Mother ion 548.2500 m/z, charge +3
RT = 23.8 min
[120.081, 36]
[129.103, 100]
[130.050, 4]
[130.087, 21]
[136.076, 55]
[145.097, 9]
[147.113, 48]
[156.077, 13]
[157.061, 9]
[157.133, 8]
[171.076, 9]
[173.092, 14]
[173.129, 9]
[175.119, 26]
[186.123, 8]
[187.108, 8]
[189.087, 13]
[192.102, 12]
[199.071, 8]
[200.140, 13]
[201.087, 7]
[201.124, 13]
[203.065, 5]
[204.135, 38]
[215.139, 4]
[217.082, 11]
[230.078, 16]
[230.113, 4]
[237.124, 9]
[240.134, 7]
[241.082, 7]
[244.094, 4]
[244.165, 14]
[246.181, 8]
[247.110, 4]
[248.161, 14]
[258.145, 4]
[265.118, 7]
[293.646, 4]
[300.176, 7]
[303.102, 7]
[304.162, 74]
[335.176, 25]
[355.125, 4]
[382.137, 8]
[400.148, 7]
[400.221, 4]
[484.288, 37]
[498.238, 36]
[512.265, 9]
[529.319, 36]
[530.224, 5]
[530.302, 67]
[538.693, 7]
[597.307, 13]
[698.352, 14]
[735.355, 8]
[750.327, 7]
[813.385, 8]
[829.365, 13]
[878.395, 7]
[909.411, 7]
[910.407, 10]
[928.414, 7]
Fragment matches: 129.103 -> y1-H2O, 130.087 -> y1-NH3, 136.076 -> Imm-Y, 147.113 -> y1, 186.123 -> y2-H2O, 187.108 -> y2-NH3, 200.140 -> b2, 204.135 -> y2, 293.646 -> b5(2+), 335.176 -> y3, 498.238 -> y4, 597.307 -> y5, 698.352 -> y6, 813.385 -> y7, 829.365 -> b7, 910.407 -> y8-H2O, 928.414 -> y8
Hits: {"AKEEQQDDTVYMGK selected as M+1": "85%", "something unlisted": "15%"}
PTMs: none
Chemical formula: C68H108N18O27S
Cleavages seen: 10 of 13
Organism: Homo sapiens
Precursor neutral mass: 1641.728 Da (M+1 peak)
Order not shown by the fragments: A1-K2, E3-Q5

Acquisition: In terms of species, the sample is from Homo sapiens. Erythroid cells differentiated in culture from cord blood; proteins digested, peptides separated into 4 SCX fractions, label-free LC-MS/MS on Q Exactive. Protease used: trypsin. These are HCD spectra.